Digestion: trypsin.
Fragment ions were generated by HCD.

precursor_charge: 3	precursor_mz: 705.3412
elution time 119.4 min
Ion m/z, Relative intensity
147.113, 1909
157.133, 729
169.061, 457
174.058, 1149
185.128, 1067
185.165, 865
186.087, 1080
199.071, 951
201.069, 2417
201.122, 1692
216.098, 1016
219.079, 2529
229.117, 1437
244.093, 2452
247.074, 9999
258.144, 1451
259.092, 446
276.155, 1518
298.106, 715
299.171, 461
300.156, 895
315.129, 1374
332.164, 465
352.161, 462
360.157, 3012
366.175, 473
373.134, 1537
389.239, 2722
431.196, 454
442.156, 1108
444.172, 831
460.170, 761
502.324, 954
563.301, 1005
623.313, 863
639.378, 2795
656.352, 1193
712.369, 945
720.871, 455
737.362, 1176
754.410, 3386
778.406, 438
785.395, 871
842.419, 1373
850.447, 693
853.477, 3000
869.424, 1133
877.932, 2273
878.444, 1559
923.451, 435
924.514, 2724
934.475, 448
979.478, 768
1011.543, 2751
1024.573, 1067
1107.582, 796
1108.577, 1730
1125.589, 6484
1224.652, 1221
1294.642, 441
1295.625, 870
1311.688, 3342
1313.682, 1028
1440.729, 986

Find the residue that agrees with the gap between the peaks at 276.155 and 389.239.
With a residue mass of 113.084, leucine or isoleucine (L/I) matches the gap of 113.084.

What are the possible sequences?
MDIANEESVNSAVDHILEK (almost certain, 99%)

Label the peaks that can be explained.
147.113 (y_1), 157.133 (internal IA-CO), 185.128 (internal IA), 186.087 (internal AN), 201.122 (internal DI-CO), 216.098 (internal NE-CO), 219.079 (a_2), 229.117 (internal DI), 244.093 (internal NE), 247.074 (b_2), 258.144 (y_2-H2O), 259.092 (internal EE), 276.155 (y_2), 299.171 (internal IAN), 300.156 (internal DIA), 315.129 (internal ANE), 332.164 (a_3), 352.161 (internal VDH), 360.157 (b_3), 366.175 (internal DHI), 373.134 (internal NEE), 389.239 (y_3), 431.196 (b_4), 444.172 (internal ANEE), 460.170 (internal NEES), 502.324 (y_4), 563.301 (y_10 2+), 639.378 (y_5), 656.352 (y_12 2+), 720.871 (y_13 2+), 754.410 (y_6), 785.395 (y_14 2+), 842.419 (y_15 2+), 853.477 (y_7), 869.424 (y_16-NH3 2+), 877.932 (y_16 2+), 924.514 (y_8), 934.475 (y_17 2+), 1011.543 (y_9), 1107.582 (y_10-H2O), 1125.589 (y_10), 1224.652 (y_11), 1311.688 (y_12), 1440.729 (y_13)

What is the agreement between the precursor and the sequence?
Theoretical m/z 705.3405; mass error +1.0 ppm.

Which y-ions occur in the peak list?
y1, y2, y3, y4, y5, y6, y7, y8, y9, y10, y11, y12, y13, y14, y15, y16 and y17.

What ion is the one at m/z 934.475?
What appears at m/z 934.475 is y_17 2+, namely the last 17 residues (IANEESVNSAVDHILEK), charge 2+.

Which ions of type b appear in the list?
b2, b3 and b4.